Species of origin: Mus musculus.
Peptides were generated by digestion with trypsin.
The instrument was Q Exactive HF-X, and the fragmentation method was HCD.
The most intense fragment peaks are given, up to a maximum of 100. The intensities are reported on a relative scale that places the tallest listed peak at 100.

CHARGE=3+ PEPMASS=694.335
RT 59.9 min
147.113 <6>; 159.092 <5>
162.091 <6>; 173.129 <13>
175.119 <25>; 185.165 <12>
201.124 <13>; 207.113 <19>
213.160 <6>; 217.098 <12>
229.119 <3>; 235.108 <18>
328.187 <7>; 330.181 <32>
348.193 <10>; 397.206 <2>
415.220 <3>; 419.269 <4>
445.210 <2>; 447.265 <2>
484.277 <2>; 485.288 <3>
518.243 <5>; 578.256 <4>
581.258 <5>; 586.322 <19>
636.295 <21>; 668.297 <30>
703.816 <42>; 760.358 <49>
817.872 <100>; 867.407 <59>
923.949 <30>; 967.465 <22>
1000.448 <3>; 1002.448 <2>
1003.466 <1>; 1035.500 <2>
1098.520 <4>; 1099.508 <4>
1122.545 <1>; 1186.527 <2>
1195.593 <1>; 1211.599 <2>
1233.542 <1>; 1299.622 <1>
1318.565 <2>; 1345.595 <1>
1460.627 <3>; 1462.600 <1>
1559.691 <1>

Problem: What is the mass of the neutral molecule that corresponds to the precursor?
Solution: 2079.983 Da; that is (m/z − 1.00728) times 3.

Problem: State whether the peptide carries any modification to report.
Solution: Negative.

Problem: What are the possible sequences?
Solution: FSLVDLAGNERGADTSSADR, 99%

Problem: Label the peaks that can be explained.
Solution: 175.119 (y1), 636.295 (y6), 518.243 (y10^2), 668.297 (y13^2), 703.816 (y14^2), 760.358 (y15^2), 817.872 (y16^2), 867.407 (y17^2), 923.949 (y18^2), 967.465 (y19^2), 235.108 (b2), 348.193 (b3), 447.265 (b4), 1318.565 (y13-NH3), 217.098 (b2-H2O), 330.181 (b3-H2O), 207.113 (a2), 419.269 (a4), 173.129 (int SL-CO), 185.165 (int LV-CO), 201.124 (int SL), 213.160 (int LV), 229.119 (int DL), 328.187 (int LVD), 415.220 (int SLVD)

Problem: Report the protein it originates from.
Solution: Kinesin-like protein KIF2C (Kif2c, Q922S8), residues 484 to 503.

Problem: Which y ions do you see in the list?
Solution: y1, y6, y10, y13, y14, y15, y16, y17, y18 and y19.

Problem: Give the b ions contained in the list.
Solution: b2, b3 and b4.

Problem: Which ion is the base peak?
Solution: The annotation at m/z 817.872 is y16^2, which stands for the last 16 residues (DLAGNERGADTSSADR), charge 2+.